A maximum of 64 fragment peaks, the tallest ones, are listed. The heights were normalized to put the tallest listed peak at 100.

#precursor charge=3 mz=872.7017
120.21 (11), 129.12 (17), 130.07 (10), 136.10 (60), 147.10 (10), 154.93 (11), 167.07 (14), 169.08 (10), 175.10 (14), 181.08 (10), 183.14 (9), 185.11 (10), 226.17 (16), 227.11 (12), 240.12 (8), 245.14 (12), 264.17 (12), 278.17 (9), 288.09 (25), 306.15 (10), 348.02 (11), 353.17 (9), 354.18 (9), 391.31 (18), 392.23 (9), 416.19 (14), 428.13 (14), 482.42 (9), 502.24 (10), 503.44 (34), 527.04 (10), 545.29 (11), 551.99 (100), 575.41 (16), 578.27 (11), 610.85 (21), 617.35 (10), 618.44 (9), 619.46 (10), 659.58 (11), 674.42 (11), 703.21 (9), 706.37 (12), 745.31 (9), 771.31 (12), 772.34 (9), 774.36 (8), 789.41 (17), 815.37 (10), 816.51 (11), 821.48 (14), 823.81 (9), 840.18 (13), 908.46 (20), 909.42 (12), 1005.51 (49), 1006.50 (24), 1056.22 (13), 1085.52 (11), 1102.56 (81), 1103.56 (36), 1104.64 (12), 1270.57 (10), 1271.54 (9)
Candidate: GPES[+79.9663]PQKT[+79.9663]PPS[+79.9663]PAPPSFEEQLR (confidence 99%)
PTMs: phosphorylation on S4, phosphorylation on T8 and phosphorylation on S11
Calculated mass: 2615.0747 Da
Explained intensity: 51%
Protein match: Ankyrin repeat domain-containing protein 13D (Ankrd13d, Q6PD24)
Location: 549-570
Observed mass: 2615.083 Da
Order not shown by the fragments: G1-T8, P9-S11, P12-A13
Peak identities:
120.21  immonium F
175.10  y1
288.09  y2
353.17  b4-H3PO4
416.19  y3
503.44  y8²⁺
545.29  y4
551.99  y9²⁺
578.27  b6-H3PO4
674.42  y5
706.37  b7-H3PO4
816.51  y14²⁺
821.48  y6
840.18  prec-H3PO4³⁺
908.46  y7
909.42  y7 13C
1005.51  y8
1006.50  y8 13C
1085.52  y9-NH3
1102.56  y9
1103.56  y9 13C
1270.57  y11
1271.54  y11 13C

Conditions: Sampled organism(s): Mus musculus. MS/MS acquired on Orbitrap Fusion Lumos. MS2 resolution: low (0.5 m/z tolerance).